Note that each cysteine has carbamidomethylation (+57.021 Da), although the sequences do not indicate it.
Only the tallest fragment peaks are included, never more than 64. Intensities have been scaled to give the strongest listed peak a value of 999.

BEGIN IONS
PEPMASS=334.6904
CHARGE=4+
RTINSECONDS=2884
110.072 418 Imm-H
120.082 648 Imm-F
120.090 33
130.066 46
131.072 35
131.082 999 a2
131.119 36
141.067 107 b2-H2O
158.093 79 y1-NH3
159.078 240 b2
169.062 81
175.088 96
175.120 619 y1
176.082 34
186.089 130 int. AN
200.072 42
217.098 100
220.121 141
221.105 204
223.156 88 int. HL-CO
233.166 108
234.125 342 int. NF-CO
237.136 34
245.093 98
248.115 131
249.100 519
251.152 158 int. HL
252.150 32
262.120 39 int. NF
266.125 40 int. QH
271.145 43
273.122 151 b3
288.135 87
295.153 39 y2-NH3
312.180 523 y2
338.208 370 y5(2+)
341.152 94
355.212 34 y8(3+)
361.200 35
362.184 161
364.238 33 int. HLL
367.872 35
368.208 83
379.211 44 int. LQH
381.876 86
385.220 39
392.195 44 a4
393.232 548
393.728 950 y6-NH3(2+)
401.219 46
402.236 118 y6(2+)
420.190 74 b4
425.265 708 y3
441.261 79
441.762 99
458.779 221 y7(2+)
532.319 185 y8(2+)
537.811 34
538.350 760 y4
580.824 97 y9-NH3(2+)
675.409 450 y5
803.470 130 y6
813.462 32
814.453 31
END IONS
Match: SANFLQHLLHR
Match probability: 0.99
Chemical formula: C60H94N20O15 | Calculated mass: 1334.7208 Da | Error: +8.8 ppm | Intensity explained: 73% | Bonds covered: 9 of 10 | Species: Homo sapiens | Precursor neutral mass: 1334.732 Da | Order not fixed by the main ion series: S1-A2

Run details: The origin of the sample is Homo sapiens. The digestion used trypsin. Fragmentation technique: HCD.